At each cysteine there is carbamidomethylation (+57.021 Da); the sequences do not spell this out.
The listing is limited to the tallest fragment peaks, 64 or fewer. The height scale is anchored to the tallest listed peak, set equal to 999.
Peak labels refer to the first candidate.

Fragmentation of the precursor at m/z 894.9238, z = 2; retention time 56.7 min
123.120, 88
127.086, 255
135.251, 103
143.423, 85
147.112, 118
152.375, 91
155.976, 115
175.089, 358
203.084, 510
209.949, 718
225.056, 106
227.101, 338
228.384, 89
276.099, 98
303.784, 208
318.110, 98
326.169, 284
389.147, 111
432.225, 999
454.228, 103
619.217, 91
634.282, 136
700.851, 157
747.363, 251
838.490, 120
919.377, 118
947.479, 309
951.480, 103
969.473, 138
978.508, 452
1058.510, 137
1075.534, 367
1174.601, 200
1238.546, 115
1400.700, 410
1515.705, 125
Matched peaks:
147.11: y1 +K
432.23: y4 +PGM
634.28: y6 +SD
747.36: y7 +L
947.48: y9 +SI
1075.53: y10 +Q
1174.60: y11 +V
1400.70: y13 +PE
700.85: y13++
1515.71: y14 +D
203.08: b2 +AM
389.15: b4 +AD
1058.51: y10-NH3
175.09: a2
227.10: int(PE)
318.11: int(MAD)
326.17: int(PEV)
454.23: int(PEVQ)
Leading candidate: AMADPEVQSILSDPGMK - 0.99
Elemental formula: C75H125N19O27S2 | Matched intensity: 62% | Backbone bonds with an ion: 10 of 16 | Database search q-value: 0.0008 | Residues the ladder does not order: A1-M2, P5-E6, S9-I10, S12-D13, P14-M16

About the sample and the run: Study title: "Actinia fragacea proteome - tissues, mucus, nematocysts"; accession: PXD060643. The biological material was derived from Actinia fragacea. Proteolysis: trypsin. Spectra were acquired by HCD fragmentation; the instrument was Q Exactive HF.